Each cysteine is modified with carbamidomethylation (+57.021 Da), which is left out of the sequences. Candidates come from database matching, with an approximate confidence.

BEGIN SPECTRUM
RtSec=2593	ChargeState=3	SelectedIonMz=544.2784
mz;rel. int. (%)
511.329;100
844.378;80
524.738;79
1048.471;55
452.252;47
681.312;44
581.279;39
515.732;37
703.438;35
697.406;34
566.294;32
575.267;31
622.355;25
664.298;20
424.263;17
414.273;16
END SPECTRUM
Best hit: QIEVLGFYDPLQGK with an aluminium ion in place of three protons (+23.958 Da) (unlocalised)
Reliability: 0.40
Peak labels: [(681.31, "y6"), (844.38, "y7"), (1048.47, "y9"), (524.74, "y9^2+"), (581.28, "y10^2+"), (515.73, "y9-H2O^2+"), (452.25, "b4-H2O"), (622.36, "b6-H2O")]

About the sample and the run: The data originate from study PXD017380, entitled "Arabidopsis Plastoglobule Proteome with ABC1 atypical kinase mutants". The sample was sourced from Arabidopsis thaliana. Sample conditions: strain: Col-0; time: 2.5 weeks growth; medium: soil, 16 hour photoperiod. Digestion enzyme: trypsin. Run on Q Exactive.